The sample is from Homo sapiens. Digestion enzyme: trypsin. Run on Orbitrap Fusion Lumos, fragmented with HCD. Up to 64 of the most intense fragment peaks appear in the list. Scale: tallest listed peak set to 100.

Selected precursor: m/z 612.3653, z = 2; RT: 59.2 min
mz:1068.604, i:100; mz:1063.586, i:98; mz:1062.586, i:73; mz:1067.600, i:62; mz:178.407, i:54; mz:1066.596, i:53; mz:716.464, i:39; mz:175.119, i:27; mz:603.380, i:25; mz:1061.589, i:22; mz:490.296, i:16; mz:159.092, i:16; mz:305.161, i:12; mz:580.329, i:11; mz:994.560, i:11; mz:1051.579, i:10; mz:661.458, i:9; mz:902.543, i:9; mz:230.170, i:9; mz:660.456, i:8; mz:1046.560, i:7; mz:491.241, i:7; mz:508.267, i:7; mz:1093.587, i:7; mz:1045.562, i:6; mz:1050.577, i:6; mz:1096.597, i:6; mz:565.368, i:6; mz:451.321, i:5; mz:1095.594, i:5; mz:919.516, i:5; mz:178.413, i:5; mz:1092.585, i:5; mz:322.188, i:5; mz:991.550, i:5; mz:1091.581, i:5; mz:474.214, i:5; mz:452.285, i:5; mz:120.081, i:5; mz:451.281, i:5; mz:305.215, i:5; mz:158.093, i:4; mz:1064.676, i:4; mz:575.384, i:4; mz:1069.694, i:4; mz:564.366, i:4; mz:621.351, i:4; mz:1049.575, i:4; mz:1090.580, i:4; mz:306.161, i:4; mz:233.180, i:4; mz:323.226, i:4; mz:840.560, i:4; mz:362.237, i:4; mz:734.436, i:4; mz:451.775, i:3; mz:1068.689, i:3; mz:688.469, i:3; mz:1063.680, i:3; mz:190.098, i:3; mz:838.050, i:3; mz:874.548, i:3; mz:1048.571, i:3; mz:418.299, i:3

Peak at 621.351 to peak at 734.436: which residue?
Peak-to-peak difference 113.085; matches leucine or isoleucine (L/I), residue mass 113.084.

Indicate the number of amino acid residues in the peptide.
The peptide has 7 residues.

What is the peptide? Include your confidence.
(tmtpro)-GQILWFR
Reliability: very high

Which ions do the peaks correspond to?
y1 175.119; y2 322.188; y3 508.267; y4 621.351; y5 734.436; b1 362.237; b2 490.296; b3 603.380; b4 716.464; b5 902.543; y1-NH3 158.093; y2-NH3 305.161; y3-NH3 491.241; a3 575.384; a4 688.469; a5 874.548; immonium F 120.081; immonium W 159.092; intact tag 305.215

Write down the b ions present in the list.
b1, b2, b3, b4 and b5.

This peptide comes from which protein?
Plasma membrane calcium-transporting ATPase 3 (ATP2B3, Q16720), residues 1100 to 1106; the same sequence is also encoded elsewhere (other genes: 3).

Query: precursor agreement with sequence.
From the calculated m/z, 612.3646, an error of +1.1 ppm follows.

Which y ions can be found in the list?
y1, y2, y3, y4 and y5.